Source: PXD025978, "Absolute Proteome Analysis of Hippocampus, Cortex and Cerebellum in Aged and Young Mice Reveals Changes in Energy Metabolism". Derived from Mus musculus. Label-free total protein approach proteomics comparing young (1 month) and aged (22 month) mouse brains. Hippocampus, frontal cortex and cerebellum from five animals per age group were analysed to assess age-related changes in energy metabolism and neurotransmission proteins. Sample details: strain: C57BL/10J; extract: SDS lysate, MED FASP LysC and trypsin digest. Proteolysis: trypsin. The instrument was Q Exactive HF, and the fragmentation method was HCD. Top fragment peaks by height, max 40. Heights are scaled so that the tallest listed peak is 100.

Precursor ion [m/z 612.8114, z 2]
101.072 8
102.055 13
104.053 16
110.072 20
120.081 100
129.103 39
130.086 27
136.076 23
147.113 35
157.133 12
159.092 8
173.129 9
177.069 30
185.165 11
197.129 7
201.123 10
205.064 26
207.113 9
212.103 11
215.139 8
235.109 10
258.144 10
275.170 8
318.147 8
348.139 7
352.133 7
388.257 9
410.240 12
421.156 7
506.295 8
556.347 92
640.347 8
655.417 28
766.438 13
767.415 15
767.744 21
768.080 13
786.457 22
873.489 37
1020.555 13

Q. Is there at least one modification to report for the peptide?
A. No.

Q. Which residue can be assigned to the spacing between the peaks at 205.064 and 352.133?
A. Delta = 147.069; match: phenylalanine (F) (residue mass 147.068).

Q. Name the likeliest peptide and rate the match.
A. TCFSMVPALQK (high)

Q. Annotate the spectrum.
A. {"147.113": "y1", "275.170": "y2", "388.257": "y3", "556.347": "y5", "655.417": "y6", "786.457": "y7", "873.489": "y8", "1020.555": "y9", "205.064": "b2", "352.133": "b3", "129.103": "y1-H2O", "130.086": "y1-NH3", "258.144": "y2-NH3", "421.156": "b4-H2O", "177.069": "a2", "197.129": "internal VP", "207.113": "internal FS-CO", "235.109": "internal FS", "318.147": "internal SMV", "410.240": "internal PALQ", "101.072": "imm(Q)", "104.053": "imm(M)", "120.081": "imm(F)"}